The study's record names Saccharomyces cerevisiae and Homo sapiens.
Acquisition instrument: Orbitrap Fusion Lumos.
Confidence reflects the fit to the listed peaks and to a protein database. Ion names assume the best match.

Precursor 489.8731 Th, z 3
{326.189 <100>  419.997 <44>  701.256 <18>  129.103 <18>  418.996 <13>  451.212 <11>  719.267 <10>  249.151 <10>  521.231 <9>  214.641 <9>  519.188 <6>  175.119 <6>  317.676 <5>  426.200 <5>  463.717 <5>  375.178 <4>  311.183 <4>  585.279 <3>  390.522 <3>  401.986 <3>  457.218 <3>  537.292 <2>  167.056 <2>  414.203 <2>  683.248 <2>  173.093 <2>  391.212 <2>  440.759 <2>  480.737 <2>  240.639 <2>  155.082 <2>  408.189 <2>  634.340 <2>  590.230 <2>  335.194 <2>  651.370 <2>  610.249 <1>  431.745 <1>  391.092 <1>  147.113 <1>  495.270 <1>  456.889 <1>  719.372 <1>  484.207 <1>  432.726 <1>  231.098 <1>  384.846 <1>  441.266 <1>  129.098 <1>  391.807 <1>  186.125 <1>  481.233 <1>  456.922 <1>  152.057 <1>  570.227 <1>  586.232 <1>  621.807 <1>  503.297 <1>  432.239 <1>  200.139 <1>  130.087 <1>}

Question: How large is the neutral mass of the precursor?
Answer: A neutral mass of 1466.597 Da follows from (m/z − 1.00728) × 3.

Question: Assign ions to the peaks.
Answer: 175.12: y1, 214.64: y3²⁺, 375.18: y6²⁺, 719.27: b6, 249.15: y4-H3PO4²⁺, 651.37: y6-H3PO4, 326.19: y6-H3PO4²⁺, 463.72: y8-H3PO4²⁺, 521.23: y9-H3PO4²⁺, 585.28: y10-H3PO4²⁺, 426.20: b4-H2O, 586.23: b5-H2O, 701.26: b6-H2O, 173.09: a2, 457.22: precursor-H3PO4³⁺, 155.08: int(PG), 200.14: int(AK), 391.09: int(DC[Carbamidomethyl]D), 519.19: int(KDC[Carbamidomethyl]D)

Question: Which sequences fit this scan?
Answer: EAKDC[Carbamidomethyl]DPGS[Phospho]PRR
Certainty: 99%

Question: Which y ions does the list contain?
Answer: y1, y3 and y6.

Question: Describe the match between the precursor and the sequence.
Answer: Using the theoretical m/z of 489.8731, one obtains an error of +0.1 ppm.